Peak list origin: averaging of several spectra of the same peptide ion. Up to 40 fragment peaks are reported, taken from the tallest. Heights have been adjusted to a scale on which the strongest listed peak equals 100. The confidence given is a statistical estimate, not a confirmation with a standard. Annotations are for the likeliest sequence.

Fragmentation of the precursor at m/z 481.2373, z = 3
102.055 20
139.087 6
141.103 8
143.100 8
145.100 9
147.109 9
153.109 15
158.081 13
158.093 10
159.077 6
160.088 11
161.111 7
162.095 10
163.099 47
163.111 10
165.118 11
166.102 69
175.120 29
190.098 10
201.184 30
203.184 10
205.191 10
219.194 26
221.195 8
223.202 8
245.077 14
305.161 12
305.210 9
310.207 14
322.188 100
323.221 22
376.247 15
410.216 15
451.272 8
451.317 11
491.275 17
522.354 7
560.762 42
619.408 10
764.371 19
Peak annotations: 175.120: y1 +R | 322.188: y2 +F | 376.247: b1 +[iTRAQ8plex]-A | 491.275: b2 +D | 410.216: b5^2 +RGD | 560.762: b8^2 +EGD | 158.093: y1-NH3 | 305.161: y2-NH3 | 102.055: imm E | 305.210: whole tag
Rank 1: [iTRAQ8plex]-ADRGDEGDFR, probability 99%
Mods: an iTRAQ 8-plex tag on the N-terminus
Formula: C52[13C]7H92N19[15N]O22
Calculated monoisotopic mass: 1440.6900 Da
Cleavages seen: 5 of 9
Protein: Erythronate-4-phosphate dehydrogenase (pdxB, P05459)
Location: 150-159

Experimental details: The sample under study is from Escherichia coli. Fragmentation by HCD.